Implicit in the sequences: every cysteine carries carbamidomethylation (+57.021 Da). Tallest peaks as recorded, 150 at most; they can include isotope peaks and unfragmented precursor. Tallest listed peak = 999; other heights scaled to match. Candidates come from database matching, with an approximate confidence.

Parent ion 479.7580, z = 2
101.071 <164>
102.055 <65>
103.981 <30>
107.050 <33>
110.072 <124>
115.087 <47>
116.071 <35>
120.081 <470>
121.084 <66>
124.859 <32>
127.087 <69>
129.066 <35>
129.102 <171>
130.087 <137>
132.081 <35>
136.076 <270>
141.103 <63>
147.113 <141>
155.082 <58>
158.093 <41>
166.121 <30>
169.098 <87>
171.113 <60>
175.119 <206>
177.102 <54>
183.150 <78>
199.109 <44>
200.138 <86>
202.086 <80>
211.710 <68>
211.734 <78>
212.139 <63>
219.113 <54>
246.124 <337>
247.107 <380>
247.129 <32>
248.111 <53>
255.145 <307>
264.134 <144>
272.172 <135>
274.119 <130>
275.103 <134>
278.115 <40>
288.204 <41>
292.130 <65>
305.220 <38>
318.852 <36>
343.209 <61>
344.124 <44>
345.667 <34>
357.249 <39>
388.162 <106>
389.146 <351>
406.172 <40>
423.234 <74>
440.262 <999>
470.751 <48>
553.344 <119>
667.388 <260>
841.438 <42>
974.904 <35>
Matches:
- QYNLPAPR | 0.99
Modified residues: none; Chemical formula: C43H67N13O12; Monoisotopic mass: 957.5032 Da; Precursor mass error: -1.8 ppm; Intensity explained: 53%; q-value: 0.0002; From protein: Hypothetical membrane associated protein (H16_A0407, Q0KEL4); Position in protein: 77-84; Taxon: Cupriavidus necator
Ions assigned: y1 = 175.119, y2 = 272.172, y3 = 343.209, y4 = 440.262, y5 = 553.344, y6 = 667.388, b2 = 292.130, b3 = 406.172, y1-NH3 = 158.093, y2-NH3 = 255.145, y4-NH3 = 423.234, b2-H2O = 274.119, b2-NH3 = 275.103, b3-H2O = 388.162, b3-NH3 = 389.146, a1 = 101.071, a2 = 264.134, p-H2O 2+ = 470.751, PA-CO internal = 141.103, PA internal = 169.098, YN internal = 278.115, Imm-Y = 136.076

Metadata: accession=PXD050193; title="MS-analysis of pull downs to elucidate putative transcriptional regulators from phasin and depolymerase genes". Sample species: Cupriavidus necator H16. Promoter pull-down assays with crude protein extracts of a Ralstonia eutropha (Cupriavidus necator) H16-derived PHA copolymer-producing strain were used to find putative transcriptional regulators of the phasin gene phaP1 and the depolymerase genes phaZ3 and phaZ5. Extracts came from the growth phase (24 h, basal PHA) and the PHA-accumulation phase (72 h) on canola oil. The peptides come from proteins digested with trypsin. Instrument of acquisition: Q Exactive HF. Multiply charged fragments may be listed at their singly charged m/z, since the data were charge-deconvoluted.